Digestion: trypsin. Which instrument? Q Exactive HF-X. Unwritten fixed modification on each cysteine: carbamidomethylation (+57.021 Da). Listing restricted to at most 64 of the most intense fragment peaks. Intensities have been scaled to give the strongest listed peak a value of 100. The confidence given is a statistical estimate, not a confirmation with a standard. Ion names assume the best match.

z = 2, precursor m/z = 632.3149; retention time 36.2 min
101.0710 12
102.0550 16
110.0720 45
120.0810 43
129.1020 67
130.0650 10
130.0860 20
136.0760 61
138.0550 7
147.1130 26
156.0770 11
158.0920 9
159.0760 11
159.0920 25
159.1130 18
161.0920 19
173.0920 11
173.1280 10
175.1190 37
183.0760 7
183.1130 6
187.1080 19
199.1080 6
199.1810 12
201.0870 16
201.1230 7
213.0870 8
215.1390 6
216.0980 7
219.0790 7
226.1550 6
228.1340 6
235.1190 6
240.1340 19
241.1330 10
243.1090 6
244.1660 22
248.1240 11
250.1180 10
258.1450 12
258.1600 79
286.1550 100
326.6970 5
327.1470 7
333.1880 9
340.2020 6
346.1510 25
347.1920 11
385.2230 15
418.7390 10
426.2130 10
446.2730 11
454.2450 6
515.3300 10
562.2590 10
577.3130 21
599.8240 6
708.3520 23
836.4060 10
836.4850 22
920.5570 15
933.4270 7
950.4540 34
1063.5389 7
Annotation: {"imm(Q)": 101.0710, "a1": 102.0550, "y1-NH3": 158.0920, "a2": 173.0920, "y1": 175.1190, "b2-H2O": 183.0760, "b2": 201.0870, "y3": 333.1880, "y4": 446.2730, "y5": 577.3130, "y6": 708.3520, "y7": 836.4060, "y8-NH3": 933.4270, "y8": 950.4540, "y9": 1063.5389}
Possible identities:
* EAINQMMLSAR (99%)
Formula: C51H90N16O17S2 | Calculated monoisotopic mass: 1262.6111 Da | Precursor mass error: +3.3 ppm | Share of listed intensity explained: 20% | Measured neutral mass: 1262.615 Da | Order taken from the database: E1-A2, S9-A10